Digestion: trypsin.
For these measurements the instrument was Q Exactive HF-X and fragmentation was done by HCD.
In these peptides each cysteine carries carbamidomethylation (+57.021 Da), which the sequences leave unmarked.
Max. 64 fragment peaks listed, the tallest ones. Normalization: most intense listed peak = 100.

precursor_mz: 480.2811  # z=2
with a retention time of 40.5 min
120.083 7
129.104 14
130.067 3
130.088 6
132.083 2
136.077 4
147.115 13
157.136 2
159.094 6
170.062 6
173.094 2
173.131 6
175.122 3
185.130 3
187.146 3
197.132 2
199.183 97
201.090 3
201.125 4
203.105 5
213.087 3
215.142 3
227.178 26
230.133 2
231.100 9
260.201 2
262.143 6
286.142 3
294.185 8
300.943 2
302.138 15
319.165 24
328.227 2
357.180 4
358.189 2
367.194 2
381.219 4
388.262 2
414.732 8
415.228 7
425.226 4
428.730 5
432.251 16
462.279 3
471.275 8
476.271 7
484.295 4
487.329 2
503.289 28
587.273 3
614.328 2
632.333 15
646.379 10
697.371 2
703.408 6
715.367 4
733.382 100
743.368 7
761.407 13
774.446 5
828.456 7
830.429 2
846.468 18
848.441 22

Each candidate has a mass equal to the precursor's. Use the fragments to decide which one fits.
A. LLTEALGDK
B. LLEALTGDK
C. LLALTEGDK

Answer: A
Matched b and y ions by option: 11 for A, 7 for B and 7 for C.

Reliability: confident, 99%
Peak identities: {"129.104": "y1-H2O", "130.088": "y1-NH3", "147.115": "y1", "157.136": "internal AL-CO", "173.094": "internal EA-CO", "185.130": "internal AL", "187.146": "internal LT-CO", "197.132": "internal LT-H2O", "199.183": "a2", "201.090": "internal EA", "203.105": "internal TE-CO", "215.142": "internal LT", "227.178": "b2", "231.100": "internal TE", "262.143": "y2", "286.142": "internal LGD", "302.138": "y3-NH3", "319.165": "y3", "328.227": "b3", "357.180": "internal ALGD", "358.189": "y7-H2O++", "367.194": "y7++", "414.732": "y8-H2O++", "415.228": "y4-NH3", "432.251": "y4", "471.275": "parent-H2O++", "503.289": "y5", "614.328": "y6-H2O", "632.333": "y6", "715.367": "y7-H2O", "733.382": "y7", "828.456": "y8-H2O", "846.468": "y8"}